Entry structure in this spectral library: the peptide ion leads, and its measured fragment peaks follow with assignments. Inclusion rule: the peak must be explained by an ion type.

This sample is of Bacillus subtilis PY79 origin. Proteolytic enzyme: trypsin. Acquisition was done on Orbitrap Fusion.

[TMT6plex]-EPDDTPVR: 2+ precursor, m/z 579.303
158.093 = 7 "y1-NH3"
169.134 = 11 "internal PV-CO"
175.119 = 47 "y1"
197.129 = 8 "internal PV"
230.171 = 53 "tag ion"
257.161 = 5 "y2-NH3"
328.115 = 9 "internal PDD"
331.219 = 39 "a1"
354.215 = 30 "y3-NH3"
359.214 = 57 "b1"
371.241 = 16 "y3"
429.163 = 6 "internal PDDT"
455.263 = 7 "y4-NH3"
472.289 = 100 "y4"
570.297 = 5 "precursor-H2O(2+)"
571.295 = 32 "b3"
587.317 = 39 "y5"
686.322 = 96 "b4"
702.345 = 5 "y6"
759.376 = 5 "a5"
769.360 = 15 "b5-H2O"
782.372 = 7 "y7-NH3"
787.370 = 39 "b5"
799.398 = 58 "y7"
1157.604 = 78 "precursor"
P(correct): 99%

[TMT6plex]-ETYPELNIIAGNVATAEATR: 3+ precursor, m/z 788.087
136.076 = 8 "immonium Y"
175.119 = 10 "y1"
227.103 = 8 "internal PE"
228.135 = 10 "internal LN"
230.171 = 28 "tag ion"
347.204 = 8 "y3"
359.214 = 7 "b1"
454.231 = 9 "internal PELN"
460.262 = 14 "b2"
623.325 = 62 "b3"
648.333 = 9 "y6"
719.370 = 26 "y7"
818.437 = 7 "y8"
821.426 = 10 "a5"
849.421 = 100 "b5"
932.481 = 10 "y9"
962.505 = 36 "b6"
989.503 = 40 "y10"
1060.540 = 52 "y11"
1076.548 = 70 "b7"
1173.622 = 27 "y12"
1189.633 = 29 "b8"
P(correct): 99%

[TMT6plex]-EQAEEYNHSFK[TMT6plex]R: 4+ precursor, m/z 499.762
102.055 = 24 "immonium E"
110.071 = 100 "immonium H"
136.076 = 50 "immonium Y"
175.119 = 16 "y1"
230.170 = 58 "tag ion"
354.156 = 16 "internal HSF-H2O"
359.213 = 31 "b1"
372.167 = 14 "internal HSF"
459.277 = 13 "a2"
487.272 = 84 "b2"
530.314 = 16 "a3"
558.309 = 54 "b3"
687.353 = 31 "b4"
749.453 = 12 "y4-NH3"
766.479 = 29 "y4"
816.395 = 17 "b5"
903.540 = 79 "y5"
1017.581 = 46 "y6"
1180.645 = 63 "y7"
1291.667 = 23 "y8-H2O"
1309.688 = 36 "y8"
1420.713 = 15 "y9-H2O"
1438.729 = 20 "y9"
P(correct): 99%